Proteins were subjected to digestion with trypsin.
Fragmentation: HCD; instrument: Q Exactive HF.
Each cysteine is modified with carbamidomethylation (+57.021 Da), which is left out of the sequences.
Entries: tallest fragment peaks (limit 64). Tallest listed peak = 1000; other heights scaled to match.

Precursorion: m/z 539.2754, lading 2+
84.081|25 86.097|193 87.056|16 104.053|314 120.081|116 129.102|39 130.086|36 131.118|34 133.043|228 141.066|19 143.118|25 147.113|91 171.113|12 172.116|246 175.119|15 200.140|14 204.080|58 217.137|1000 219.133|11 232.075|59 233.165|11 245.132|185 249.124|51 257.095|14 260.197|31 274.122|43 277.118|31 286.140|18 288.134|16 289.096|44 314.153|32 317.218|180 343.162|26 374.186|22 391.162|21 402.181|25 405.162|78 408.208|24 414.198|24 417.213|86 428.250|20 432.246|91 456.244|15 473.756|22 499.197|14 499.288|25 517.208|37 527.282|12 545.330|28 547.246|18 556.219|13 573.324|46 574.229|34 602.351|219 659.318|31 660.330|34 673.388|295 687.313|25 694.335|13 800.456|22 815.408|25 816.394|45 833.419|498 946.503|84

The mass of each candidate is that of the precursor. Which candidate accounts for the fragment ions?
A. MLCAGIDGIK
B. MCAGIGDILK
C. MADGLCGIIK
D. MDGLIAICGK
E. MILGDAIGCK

Answer: A
Matched fragment ions of the b and y series: 13 for A, 5 for B, 4 for C, 3 for D and 6 for E.

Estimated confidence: near certain
Interpreted peaks:
84.081: imm K-NH3
86.097: imm L/I
104.053: imm M
129.102: y1-H2O
130.086: y1-NH3
133.043: imm C(cam)
143.118: int. GI-CO
147.113: y1
171.113: int. GI
204.080: int. CA-CO
217.137: a2
232.075: int. CA
245.132: b2
260.197: y2
274.122: int. LC
286.140: int. GID
289.096: int. CAG
317.218: y3
343.162: int. GIDG
402.181: int. LCAG
405.162: b3
408.208: y8-H2O++
417.213: y8++
432.246: y4
473.756: y9++
545.330: y5
602.351: y6
673.388: y7
815.408: y8-H2O
816.394: y8-NH3
833.419: y8
946.503: y9